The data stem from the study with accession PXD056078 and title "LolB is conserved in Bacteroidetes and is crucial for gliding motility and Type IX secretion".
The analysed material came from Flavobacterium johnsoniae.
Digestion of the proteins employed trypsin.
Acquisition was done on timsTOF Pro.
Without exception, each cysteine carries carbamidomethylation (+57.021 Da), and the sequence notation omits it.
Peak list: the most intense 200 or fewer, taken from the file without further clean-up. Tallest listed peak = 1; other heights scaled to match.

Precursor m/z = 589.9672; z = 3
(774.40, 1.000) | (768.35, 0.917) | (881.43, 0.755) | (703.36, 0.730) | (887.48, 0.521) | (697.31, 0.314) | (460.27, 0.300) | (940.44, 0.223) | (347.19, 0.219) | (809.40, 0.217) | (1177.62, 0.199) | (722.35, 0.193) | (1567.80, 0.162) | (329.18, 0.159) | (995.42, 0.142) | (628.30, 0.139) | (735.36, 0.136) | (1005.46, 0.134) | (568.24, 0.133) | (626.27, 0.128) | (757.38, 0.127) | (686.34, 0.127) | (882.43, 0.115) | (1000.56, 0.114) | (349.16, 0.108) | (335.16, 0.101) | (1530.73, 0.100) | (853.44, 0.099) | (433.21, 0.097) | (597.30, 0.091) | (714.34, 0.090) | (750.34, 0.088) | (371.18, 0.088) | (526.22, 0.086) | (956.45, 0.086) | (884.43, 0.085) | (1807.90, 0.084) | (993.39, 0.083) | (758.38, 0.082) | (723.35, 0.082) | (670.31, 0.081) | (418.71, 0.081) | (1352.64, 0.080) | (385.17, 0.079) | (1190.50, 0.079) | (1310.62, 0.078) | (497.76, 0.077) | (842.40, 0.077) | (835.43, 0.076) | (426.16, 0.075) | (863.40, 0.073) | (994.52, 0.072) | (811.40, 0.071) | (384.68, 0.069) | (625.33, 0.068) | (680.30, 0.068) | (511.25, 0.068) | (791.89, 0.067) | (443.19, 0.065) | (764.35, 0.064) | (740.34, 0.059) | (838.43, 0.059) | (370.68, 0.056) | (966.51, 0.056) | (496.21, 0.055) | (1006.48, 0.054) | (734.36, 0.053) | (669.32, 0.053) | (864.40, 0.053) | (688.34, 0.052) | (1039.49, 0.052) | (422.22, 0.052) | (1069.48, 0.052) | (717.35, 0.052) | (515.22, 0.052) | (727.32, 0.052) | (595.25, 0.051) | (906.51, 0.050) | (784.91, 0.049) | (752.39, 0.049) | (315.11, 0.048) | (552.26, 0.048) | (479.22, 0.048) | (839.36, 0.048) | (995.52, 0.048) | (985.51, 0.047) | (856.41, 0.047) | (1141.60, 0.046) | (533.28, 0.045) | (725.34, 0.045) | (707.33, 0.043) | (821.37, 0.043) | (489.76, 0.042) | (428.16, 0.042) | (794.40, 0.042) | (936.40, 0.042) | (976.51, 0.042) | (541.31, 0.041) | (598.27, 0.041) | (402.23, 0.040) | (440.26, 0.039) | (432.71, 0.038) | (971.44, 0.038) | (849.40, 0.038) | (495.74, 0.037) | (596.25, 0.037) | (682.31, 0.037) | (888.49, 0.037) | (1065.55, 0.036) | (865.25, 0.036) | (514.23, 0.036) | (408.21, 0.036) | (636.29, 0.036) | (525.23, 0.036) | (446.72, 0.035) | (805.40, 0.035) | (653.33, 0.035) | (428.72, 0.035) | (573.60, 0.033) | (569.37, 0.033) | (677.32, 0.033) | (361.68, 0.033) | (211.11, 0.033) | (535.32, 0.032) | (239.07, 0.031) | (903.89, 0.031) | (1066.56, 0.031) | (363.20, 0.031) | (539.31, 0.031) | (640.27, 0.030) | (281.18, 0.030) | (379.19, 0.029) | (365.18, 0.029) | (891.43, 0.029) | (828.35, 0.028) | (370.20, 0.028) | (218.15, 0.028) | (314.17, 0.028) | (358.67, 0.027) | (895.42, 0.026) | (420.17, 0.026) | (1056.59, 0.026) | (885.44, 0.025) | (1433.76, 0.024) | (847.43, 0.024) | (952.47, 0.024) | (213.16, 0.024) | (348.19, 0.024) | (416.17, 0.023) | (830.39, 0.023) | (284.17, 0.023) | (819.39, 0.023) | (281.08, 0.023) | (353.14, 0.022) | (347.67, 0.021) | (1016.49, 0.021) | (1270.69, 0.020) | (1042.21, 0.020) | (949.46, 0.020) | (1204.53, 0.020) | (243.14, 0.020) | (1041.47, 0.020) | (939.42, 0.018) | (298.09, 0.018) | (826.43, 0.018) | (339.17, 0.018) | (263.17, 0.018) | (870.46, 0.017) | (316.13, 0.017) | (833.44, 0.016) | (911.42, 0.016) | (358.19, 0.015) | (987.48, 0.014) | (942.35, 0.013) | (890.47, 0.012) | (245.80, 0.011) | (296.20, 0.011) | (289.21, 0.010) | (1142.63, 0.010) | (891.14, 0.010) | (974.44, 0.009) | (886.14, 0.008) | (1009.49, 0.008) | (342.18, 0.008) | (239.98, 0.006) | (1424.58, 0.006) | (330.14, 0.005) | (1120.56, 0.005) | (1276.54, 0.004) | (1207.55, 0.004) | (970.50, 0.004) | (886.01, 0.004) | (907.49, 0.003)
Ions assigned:
ion	m/z
y2 +AK	218.15
y3 +E	347.19
y4 +I	460.27
y6 +NE	703.36
y7 +A	774.40
y8 +L	887.48
y9 +L	1000.56
y11 +AA	1142.63
y12 +Q	1270.69
y14 +CH	1567.80
b5	626.27
b6 +A	697.31
b6(2+)	349.16
b7 +A	768.35
b7(2+)	384.68
b8 +L	881.43
b9 +L	994.52
b9(2+)	497.76
b10 +A	1065.55
b10(2+)	533.28
b15(2+)	811.40
y3-H2O	329.18
y6-NH3	686.34
y7-NH3	757.38
y7-NH3(2+)	379.19
y8-NH3	870.46
b7-H2O	750.34
b8-NH3(2+)	432.71
b9-H2O	976.51
a6	669.32
a8	853.44
internal EI	243.14
internal IEA	314.17
internal CHQ	426.16
internal VCHQ	525.23
y7-NH3 M+1	758.38
b8 M+1	882.43
y8 M+1	888.49
b9 M+1	995.52
b10 M+1	1066.56
Leading candidate: TVCHQAALLANEIEAK (confidence 90%)
PTMs: only the fixed ones | Chemical formula: C75H126N22O25S | Cleavages seen: 12 of 15 | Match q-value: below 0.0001 | Observed mass: 1766.880 Da | Order taken from the database: T1-V2, C3-H4, N11-E12